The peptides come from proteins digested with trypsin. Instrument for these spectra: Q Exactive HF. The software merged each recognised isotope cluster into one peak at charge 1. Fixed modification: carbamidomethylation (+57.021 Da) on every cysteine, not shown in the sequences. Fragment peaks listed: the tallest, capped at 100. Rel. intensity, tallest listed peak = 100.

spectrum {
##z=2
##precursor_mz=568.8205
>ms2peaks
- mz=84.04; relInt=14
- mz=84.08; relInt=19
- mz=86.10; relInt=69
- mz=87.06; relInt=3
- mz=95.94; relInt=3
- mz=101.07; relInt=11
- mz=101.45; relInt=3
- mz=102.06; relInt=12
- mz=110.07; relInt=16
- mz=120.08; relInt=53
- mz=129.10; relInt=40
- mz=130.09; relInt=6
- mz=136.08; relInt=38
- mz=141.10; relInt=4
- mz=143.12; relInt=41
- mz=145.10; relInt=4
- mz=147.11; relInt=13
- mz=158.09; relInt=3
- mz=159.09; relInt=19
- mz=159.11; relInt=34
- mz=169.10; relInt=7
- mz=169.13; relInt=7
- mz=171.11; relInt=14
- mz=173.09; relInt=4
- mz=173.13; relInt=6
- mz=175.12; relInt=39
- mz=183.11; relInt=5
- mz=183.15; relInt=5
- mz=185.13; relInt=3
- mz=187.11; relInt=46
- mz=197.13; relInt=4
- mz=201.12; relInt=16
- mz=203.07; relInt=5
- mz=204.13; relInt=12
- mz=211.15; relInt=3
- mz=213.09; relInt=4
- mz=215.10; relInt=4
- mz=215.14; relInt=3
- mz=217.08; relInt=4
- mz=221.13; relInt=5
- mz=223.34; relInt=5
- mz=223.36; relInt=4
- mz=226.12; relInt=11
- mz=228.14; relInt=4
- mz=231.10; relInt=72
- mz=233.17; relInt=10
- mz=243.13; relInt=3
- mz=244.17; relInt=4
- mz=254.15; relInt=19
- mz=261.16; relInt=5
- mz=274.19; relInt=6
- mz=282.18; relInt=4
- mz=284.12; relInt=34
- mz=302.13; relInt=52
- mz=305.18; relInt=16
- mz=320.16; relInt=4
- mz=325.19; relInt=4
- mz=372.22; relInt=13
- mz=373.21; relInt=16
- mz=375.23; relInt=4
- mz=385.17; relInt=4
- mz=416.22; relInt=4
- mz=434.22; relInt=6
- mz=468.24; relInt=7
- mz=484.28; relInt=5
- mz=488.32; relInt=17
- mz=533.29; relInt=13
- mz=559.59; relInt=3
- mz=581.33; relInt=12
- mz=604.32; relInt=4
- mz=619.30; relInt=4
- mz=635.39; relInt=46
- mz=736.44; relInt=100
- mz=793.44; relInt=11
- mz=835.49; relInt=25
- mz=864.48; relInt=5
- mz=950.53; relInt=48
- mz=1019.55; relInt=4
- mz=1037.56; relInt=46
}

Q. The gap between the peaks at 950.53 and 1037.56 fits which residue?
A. The residue matching the gap of 87.03 is serine (S), residue mass 87.03.

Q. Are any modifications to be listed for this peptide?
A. No modification to report.

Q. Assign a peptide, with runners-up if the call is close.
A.
* VSDVTFLTVR	almost certain

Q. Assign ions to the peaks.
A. 86.10 = imm L/I, 120.08 = imm F, 158.09 = y1-NH3, 159.11 = a2, 169.10 = b2-H2O, 173.13 = VT-CO internal, 175.12 = y1, 183.11 = VT-H2O internal, 187.11 = b2, 197.13 = LT-H2O internal, 201.12 = VT internal, 203.07 = SD internal, 215.10 = DV internal, 215.14 = LT internal, 233.17 = FL-CO internal, 261.16 = FL internal, 274.19 = y2, 284.12 = b3-H2O, 302.13 = b3, 375.23 = y3, 488.32 = y4, 635.39 = y5, 736.44 = y6, 950.53 = y8, 1019.55 = y9-H2O, 1037.56 = y9

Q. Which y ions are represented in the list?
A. y1, y2, y3, y4, y5, y6, y8 and y9.

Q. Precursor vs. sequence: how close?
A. The theoretical value, m/z 568.8191, yields a relative error of +2.4 ppm.

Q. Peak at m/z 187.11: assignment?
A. m/z 187.11, ion b2, the first 2 residues (VS), charge 1+.